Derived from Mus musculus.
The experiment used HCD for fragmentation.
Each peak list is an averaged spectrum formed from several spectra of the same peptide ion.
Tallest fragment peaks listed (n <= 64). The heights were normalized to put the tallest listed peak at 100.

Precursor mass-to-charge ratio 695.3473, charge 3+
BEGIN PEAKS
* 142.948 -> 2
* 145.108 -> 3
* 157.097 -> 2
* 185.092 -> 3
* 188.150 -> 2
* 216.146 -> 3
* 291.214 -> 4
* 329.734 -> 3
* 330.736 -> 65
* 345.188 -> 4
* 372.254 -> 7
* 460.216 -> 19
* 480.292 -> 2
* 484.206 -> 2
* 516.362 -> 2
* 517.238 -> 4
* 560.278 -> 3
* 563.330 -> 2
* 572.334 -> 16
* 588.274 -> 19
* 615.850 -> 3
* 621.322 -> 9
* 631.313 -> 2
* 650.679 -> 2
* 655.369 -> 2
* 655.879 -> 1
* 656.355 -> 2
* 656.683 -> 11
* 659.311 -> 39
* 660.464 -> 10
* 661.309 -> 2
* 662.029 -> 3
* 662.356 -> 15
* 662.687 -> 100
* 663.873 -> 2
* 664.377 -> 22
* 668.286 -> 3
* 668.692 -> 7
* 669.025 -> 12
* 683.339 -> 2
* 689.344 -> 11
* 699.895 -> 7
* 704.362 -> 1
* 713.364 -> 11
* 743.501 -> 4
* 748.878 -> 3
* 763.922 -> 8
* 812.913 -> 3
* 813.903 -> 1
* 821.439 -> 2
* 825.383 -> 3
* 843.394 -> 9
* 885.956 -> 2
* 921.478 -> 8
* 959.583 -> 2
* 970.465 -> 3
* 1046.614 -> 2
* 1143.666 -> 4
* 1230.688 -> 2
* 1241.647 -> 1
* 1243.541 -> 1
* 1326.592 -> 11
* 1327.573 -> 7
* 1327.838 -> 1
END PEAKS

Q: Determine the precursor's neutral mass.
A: 2083.020 Da. Working: subtract the proton mass 1.00728 from the m/z, then multiply by 3.

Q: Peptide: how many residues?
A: Residue count: 16.

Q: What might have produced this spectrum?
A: [iTRAQ4plex]-AEDGAAPSPSSET[Phospho]PK[iTRAQ4plex]K[iTRAQ4plex] (0.99)

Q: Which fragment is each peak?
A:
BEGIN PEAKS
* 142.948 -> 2 ?
* 145.108 -> 3 intact tag
* 157.097 -> 2 internal PS-28
* 185.092 -> 3 internal PS
* 188.150 -> 2 a1
* 216.146 -> 3 b1
* 291.214 -> 4 y1
* 329.734 -> 3 ?
* 330.736 -> 65 y3^2
* 345.188 -> 4 b2
* 372.254 -> 7 y4-98^2
* 460.216 -> 19 b3
* 480.292 -> 2 y6-98^2
* 484.206 -> 2 ?
* 516.362 -> 2 ?
* 517.238 -> 4 b4
* 560.278 -> 3 a5
* 563.330 -> 2 ?
* 572.334 -> 16 y8-98^2
* 588.274 -> 19 b5
* 615.850 -> 3 y9-98^2
* 621.322 -> 9 y8^2
* 631.313 -> 2 a6
* 650.679 -> 2 ?
* 655.369 -> 2 ?
* 655.879 -> 1 ?
* 656.355 -> 2 ?
* 656.683 -> 11 ?
* 659.311 -> 39 b6
* 660.464 -> 10 y3
* 661.309 -> 2 ?
* 662.029 -> 3 ?
* 662.356 -> 15 ?
* 662.687 -> 100 parent-98^3
* 663.873 -> 2 ?
* 664.377 -> 22 y10-98^2
* 668.286 -> 3 ?
* 668.692 -> 7 ?
* 669.025 -> 12 ?
* 683.339 -> 2 ?
* 689.344 -> 11 parent-18^3
* 699.895 -> 7 y11-98^2
* 704.362 -> 1 y10-18^2
* 713.364 -> 11 y10^2
* 743.501 -> 4 y4-98
* 748.878 -> 3 y11^2
* 763.922 -> 8 y13-98^2
* 812.913 -> 3 y13^2
* 813.903 -> 1 ?
* 821.439 -> 2 y14-98^2
* 825.383 -> 3 b8-18
* 843.394 -> 9 b8
* 885.956 -> 2 y15-98^2
* 921.478 -> 8 ?
* 959.583 -> 2 y6-98
* 970.465 -> 3 ?
* 1046.614 -> 2 y7-98
* 1143.666 -> 4 y8-98
* 1230.688 -> 2 y9-98
* 1241.647 -> 1 y8
* 1243.541 -> 1 ?
* 1326.592 -> 11 b13-98
* 1327.573 -> 7 b13-98 isotope
* 1327.838 -> 1 ?
END PEAKS